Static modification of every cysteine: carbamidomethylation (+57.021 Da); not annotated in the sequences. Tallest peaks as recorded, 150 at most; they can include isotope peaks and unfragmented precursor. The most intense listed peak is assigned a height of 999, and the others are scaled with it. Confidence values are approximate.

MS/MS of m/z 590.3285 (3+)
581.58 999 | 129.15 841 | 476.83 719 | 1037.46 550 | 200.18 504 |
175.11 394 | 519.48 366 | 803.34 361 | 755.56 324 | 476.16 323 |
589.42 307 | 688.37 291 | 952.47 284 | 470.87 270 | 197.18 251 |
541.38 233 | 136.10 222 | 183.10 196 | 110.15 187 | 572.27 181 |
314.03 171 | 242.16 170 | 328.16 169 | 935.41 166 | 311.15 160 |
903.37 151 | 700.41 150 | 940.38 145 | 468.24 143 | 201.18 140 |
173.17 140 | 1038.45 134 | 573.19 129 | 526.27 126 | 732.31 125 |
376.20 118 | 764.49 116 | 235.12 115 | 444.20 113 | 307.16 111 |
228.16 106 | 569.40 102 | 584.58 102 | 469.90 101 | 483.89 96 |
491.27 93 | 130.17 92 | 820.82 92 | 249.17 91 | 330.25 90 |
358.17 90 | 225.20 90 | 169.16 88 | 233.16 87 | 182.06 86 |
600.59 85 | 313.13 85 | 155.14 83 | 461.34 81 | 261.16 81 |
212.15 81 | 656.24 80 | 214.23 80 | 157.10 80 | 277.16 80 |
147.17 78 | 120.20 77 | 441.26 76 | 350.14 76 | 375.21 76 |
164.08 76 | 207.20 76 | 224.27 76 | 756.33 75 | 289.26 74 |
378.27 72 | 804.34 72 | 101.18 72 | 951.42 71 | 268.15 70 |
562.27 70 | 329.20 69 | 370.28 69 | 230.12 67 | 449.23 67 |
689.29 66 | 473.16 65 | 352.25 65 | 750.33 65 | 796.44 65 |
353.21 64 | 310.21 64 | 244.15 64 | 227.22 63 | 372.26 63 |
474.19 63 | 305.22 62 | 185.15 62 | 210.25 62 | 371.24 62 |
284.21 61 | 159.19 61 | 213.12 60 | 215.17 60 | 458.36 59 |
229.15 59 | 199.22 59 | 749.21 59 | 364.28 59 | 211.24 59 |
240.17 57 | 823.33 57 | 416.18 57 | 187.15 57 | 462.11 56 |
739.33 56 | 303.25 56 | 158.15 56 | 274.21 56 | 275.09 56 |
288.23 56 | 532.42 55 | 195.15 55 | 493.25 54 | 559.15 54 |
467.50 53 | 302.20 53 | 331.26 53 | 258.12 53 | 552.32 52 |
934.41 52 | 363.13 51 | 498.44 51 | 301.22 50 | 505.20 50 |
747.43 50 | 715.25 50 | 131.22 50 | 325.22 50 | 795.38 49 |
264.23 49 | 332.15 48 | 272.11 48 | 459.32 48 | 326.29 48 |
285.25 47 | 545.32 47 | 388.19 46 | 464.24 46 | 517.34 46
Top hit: KIQAQYPHDVITTVR 99%
Modifications: none
Chemical formula: C79H129N23O23
Calculated mass: 1767.9632 Da
Precursor error: +0.3 ppm
Bonds covered: 13 of 14
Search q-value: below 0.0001
Stretches of unproven order: V10-I11
Peak labels:
immonium H 110.15
immonium Y 136.10
y_1 175.11
a_2 214.23
b_2-NH3 225.20
b_2 242.16
y_2 274.21
b_3 370.28
y_3 375.21
b_4 441.26
y_8++ 470.87
y_4 476.16
b_8++ 483.89
y_9++ 519.48
b_9++ or a_5 541.38
b_5 569.40
y_5-NH3 572.27
precursor-H2O+++ 584.58
y_6 688.37
y_6 isotope 689.29
y_12++ 700.41
b_6 732.31
y_13-H2O++ 755.56
y_13++ 764.49
y_7 803.34
y_7 isotope 804.34
y_14++ 820.82
y_8 940.38
y_9 1037.46
y_9 isotope 1038.45

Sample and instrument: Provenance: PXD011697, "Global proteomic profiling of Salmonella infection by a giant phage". Biological source: Salmonella phage SPN3US. Sample details: material: cells; medium: M9CA medium with glucose. Proteins were cut into peptides with trypsin. The mass spectrometer used for acquisition was Orbitrap Fusion Lumos. Fragment tolerance: 0.5 m/z.